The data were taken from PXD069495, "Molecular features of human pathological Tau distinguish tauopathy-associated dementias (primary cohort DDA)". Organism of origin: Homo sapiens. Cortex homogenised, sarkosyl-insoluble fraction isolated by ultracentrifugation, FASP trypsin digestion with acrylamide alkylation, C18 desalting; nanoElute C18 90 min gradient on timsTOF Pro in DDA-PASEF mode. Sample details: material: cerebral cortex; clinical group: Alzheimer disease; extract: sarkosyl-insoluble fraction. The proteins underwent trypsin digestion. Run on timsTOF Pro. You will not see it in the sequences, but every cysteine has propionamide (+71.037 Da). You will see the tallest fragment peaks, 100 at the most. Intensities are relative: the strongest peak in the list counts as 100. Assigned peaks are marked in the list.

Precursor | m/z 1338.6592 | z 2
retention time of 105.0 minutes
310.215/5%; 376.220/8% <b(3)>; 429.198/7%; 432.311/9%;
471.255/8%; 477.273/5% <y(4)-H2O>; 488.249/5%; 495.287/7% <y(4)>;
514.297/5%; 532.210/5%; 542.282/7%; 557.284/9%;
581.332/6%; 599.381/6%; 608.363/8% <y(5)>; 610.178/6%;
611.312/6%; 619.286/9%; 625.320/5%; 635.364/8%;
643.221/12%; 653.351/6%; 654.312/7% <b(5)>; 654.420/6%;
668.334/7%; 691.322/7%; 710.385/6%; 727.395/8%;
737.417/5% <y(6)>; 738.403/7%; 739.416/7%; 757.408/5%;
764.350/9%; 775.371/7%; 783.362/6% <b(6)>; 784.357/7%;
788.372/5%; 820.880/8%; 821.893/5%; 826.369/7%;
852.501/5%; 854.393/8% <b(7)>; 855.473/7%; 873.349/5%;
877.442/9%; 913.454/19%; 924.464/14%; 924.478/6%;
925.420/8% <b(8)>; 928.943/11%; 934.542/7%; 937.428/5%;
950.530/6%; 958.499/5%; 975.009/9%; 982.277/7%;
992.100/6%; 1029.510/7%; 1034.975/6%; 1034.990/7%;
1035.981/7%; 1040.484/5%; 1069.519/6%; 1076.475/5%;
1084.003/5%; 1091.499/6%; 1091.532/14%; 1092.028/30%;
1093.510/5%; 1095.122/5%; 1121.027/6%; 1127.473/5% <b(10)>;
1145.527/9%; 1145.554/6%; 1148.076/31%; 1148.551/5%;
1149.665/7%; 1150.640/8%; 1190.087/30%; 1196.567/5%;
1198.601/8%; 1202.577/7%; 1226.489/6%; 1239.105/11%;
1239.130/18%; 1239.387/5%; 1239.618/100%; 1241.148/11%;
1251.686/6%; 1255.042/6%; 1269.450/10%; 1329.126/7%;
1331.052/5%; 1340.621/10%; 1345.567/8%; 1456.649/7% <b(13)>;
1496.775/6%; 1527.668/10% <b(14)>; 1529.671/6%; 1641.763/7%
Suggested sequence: VLYDYEAADSSELALLADELITVY (90%)
PTMs: none | Error: -2.5 ppm | Share of listed intensity explained: 10% | Cleavages seen: 11 of 23 | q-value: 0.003 | Source protein: Endophilin-B2 (SH3GLB2, Q9NR46) | Observed mass: 2675.304 Da | Peptide ends: one end was not made by the enzyme | Order not fixed by the main ion series: V1-Y3, D4-Y5, D9-S10, S11-L13, L15-D18, I21-Y24